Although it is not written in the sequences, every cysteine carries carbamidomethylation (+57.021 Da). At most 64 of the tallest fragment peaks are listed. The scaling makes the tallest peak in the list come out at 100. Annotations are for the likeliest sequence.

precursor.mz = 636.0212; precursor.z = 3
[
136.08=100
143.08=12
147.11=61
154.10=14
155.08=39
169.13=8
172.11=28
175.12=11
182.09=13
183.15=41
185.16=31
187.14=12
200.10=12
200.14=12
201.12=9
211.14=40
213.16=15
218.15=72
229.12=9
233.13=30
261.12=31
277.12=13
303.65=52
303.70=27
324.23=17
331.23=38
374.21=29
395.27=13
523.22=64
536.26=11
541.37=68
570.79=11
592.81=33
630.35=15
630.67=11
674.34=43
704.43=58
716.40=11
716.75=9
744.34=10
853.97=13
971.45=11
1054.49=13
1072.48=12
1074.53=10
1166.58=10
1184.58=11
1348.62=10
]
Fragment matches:
y1: 147.11
y2: 218.15
y3: 331.23
y5: 541.37
y6: 704.43
y14^2: 853.97
b2: 200.10
y2-H2O: 200.14
y2-NH3: 201.12
b2-H2O: 182.09
b8-NH3: 971.45
b9-H2O^2: 536.26
b10-H2O^2: 592.81
b11-H2O^2: 674.34
a2: 172.11
int. PL-CO: 183.15
int. PL: 211.14
int. YP-CO: 233.13
int. YP: 261.12
int. FE: 277.12
int. PLL: 324.23
int. IYP: 374.21
int. PLLA: 395.27
immonium Y: 136.08
Interpretation: QAFEERLNTIYPLLAK
Est. probability: 90%
PTMs: none; Elemental formula: C88H140N22O25; Calculated monoisotopic mass: 1905.0360 Da; Error: +3.0 ppm; Bonds covered: 6 of 15; Taxon: Streptococcus mutans; Measured neutral mass: 1905.042 Da; Residues whose order the peaks leave open: Q1-A2, F3-I10, P12-L13

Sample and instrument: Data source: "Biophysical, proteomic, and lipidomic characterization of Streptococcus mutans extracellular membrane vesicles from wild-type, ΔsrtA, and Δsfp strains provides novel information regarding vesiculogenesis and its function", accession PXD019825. Sample species: Streptococcus mutans serotype C. The sample: material: cytoplasmic membrane; medium: Terleckyj defined medium; genotype: wild type. enzyme=trypsin. Source instrument: Q Exactive HF.